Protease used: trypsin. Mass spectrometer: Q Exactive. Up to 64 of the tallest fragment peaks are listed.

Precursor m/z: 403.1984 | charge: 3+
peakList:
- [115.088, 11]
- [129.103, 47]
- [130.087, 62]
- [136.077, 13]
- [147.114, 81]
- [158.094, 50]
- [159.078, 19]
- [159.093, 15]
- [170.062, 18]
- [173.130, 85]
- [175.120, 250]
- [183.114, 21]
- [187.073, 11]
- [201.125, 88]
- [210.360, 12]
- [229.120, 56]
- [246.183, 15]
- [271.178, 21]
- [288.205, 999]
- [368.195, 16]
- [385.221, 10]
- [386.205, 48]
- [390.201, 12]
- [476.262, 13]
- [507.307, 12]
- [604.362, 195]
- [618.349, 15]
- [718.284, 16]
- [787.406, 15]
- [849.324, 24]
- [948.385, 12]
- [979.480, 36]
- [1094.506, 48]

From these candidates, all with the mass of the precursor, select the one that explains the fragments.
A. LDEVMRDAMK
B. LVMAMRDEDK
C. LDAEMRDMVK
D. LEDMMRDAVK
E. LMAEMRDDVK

Answer: C
The b and y ions that match come to 4 for A, 2 for B, 6 for C, 3 for D and 3 for E.

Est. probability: 99%
Labelled peaks: 129.103: y1-H2O | 130.087: y1-NH3 | 147.114: y1 | 201.125: a2 | 229.120: b2 | 246.183: y2 | 390.201: y6 2+ | 979.480: y8 | 1094.506: y9